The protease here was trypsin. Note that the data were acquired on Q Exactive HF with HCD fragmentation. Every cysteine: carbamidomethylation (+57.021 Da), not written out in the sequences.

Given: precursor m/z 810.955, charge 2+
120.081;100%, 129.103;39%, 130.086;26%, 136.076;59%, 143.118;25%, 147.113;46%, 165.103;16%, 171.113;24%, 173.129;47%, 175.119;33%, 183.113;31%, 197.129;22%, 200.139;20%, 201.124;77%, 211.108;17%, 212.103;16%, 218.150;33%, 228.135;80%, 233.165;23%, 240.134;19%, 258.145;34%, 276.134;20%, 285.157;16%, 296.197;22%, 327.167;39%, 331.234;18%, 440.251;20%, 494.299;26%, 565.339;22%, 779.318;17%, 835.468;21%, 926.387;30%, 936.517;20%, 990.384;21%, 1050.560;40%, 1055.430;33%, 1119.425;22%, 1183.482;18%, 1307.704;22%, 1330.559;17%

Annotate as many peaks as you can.
147.113  y(1) +K
218.150  y(2) +A
331.234  y(3) +L
494.299  y(4) +Y
565.339  y(5) +A
835.468  y(8) +GNV
936.517  y(9) +T
1050.560  y(10) +N
1307.704  y(13) +SGI
201.124  b(2) +IS
129.103  y(1)-H2O
130.086  y(1)-NH3
200.139  y(2)-H2O
183.113  b(2)-H2O
296.197  b(3)-H2O
440.251  b(5)-H2O
173.129  a(2)
143.118  int(GI-CO)
171.113  int(GI)
228.135  int(IN)
240.134  int(ISG-H2O)
258.145  int(ISG)
285.157  int(GIN)
136.076  Y immonium

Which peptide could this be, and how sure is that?
ISISGINTGNVAYLAK (99%)

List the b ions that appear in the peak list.
b2.